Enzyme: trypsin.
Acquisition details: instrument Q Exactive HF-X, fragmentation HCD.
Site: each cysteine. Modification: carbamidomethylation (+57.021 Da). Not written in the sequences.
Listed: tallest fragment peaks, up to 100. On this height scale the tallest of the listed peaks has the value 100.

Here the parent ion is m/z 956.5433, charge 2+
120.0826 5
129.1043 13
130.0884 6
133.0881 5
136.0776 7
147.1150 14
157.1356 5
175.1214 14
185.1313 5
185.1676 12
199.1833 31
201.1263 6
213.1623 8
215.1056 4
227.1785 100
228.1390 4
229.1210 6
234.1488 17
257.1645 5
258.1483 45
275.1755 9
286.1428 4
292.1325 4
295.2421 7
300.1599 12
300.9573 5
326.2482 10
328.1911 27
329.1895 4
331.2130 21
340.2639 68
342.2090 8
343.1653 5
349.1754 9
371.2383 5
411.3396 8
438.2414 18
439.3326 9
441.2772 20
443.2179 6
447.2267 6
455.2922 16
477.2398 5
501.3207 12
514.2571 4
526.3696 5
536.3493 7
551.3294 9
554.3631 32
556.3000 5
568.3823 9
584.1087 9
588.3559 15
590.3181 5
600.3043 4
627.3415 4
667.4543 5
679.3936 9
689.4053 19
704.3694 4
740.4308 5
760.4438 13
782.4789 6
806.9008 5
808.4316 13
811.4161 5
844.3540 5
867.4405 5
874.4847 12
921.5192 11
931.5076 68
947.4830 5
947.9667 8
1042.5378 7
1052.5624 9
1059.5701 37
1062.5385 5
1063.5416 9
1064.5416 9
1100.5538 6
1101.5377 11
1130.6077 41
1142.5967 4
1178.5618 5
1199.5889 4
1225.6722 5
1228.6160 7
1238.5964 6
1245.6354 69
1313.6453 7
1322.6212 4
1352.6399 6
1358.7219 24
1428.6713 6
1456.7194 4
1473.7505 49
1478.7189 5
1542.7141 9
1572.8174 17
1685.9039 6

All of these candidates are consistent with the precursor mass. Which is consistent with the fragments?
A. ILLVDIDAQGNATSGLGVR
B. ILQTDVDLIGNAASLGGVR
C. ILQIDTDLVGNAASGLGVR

A, sequence ILLVDIDAQGNATSGLGVR. b and y ions with a match: 20 for A, 6 for B and 6 for C.

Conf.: firm, 99%
Fragment ions:
ion	m/z
y1	175.1214
internal LV-CO	185.1676
a2	199.1833
internal DI-CO	201.1263
internal LV	213.1623
internal VD	215.1056
b2	227.1785
internal GLG	228.1390
internal DI	229.1210
y2-NH3	257.1645
internal SGL	258.1483
internal IDA	300.1599
internal LLV	326.2482
internal LVD	328.1911
y3	331.2130
b3	340.2639
a4	411.3396
b4	439.3326
internal LLVD	441.2772
internal VDID	443.2179
y5	501.3207
a5	526.3696
b5-H2O	536.3493
b5	554.3631
y6	588.3559
b6	667.4543
y7	689.4053
y8	760.4438
b7	782.4789
y9	874.4847
y10	931.5076
y11-NH3	1042.5378
y11	1059.5701
y12	1130.6077
y13-NH3	1228.6160
y13	1245.6354
y14	1358.7219
y15-NH3	1456.7194
y15	1473.7505
y16	1572.8174
y17	1685.9039